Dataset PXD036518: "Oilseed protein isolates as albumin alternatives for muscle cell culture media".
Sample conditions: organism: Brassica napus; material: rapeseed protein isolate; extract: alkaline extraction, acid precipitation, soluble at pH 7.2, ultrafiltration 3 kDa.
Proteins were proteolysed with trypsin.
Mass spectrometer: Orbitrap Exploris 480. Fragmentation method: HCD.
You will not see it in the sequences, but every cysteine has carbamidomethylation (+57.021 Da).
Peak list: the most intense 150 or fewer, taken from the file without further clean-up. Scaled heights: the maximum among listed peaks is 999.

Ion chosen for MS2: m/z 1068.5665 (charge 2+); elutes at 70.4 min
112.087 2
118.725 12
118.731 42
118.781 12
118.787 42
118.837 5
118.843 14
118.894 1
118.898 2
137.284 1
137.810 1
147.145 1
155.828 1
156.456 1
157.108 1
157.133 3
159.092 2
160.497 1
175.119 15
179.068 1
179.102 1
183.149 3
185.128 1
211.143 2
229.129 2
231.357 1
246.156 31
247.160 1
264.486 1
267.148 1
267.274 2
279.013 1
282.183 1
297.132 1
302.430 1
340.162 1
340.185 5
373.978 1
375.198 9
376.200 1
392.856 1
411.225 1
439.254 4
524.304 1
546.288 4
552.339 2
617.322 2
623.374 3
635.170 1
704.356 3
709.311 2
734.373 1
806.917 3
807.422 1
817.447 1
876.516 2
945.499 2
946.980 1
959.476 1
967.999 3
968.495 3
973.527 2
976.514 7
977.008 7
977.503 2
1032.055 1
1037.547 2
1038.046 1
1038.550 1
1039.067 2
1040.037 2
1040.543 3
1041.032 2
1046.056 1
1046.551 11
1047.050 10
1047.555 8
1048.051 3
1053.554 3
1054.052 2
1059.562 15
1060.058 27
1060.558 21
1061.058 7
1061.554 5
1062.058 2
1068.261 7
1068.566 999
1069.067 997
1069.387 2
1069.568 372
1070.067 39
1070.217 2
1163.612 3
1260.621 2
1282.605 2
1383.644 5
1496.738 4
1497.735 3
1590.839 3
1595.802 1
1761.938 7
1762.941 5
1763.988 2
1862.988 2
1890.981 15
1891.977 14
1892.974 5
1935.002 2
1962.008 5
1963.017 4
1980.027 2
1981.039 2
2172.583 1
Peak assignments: 175.119 is y1 +R | 246.156 is y2 +A | 375.198 is y3 +E | 617.322 is y5 +LE | 704.356 is y6 +S | 817.447 is y7 +I | 945.499 is y8 +Q | 1163.612 is y10 +AF | 1590.839 is y14 | 976.514 is y17++ +PLE(na) | 185.128 is b2 +AL | 282.183 is b3 +P | 546.288 is b5 +LE(na) | 973.527 is b9 | 1761.938 is b16 | 1890.981 is b17 +E | 1962.008 is b18 +A | 157.108 is y1-H2O | 229.129 is y2-NH3 | 1260.621 is y11-NH3 | 967.999 is y17-NH3++ | 157.133 is a2 | 1862.988 is a17 | 1059.562 is precursor-H2O++ | 1060.058 is precursor-NH3++ | 1068.566 is precursor++ | 183.149 is int. LP-CO | 211.143 is int. LP | 112.087 is imm R-NH3 | 247.160 is y2 iso1 | 376.200 is y3 iso1 | 968.495 is y17-NH3++ iso1 | 977.008 is y17++ iso1 | 977.503 is y17++ iso2 | 1060.558 is precursor-NH3++ iso1 | 1061.058 is precursor-NH3++ iso2 | 1061.554 is precursor-NH3++ iso3 | 1069.067 is precursor++ iso1 | 1069.568 is precursor++ iso2 | 1070.067 is precursor++ iso3 | 1762.941 is b16 iso1 | 1891.977 is b17 iso1 | 1892.974 is b17 iso2 | 1963.017 is b18 iso1
Call: ALPLEVITNAFQISLEEAR and a sodium ion in place of a proton (+21.982 Da), position not fixed by the fragments
P(correct): 0.45
Competing matches: ALPLEVLTNAFQISLEEAR with a sodium ion in place of a proton (+21.982 Da); the site is not settled (0.45)
Precursor neutral mass: 2135.118 Da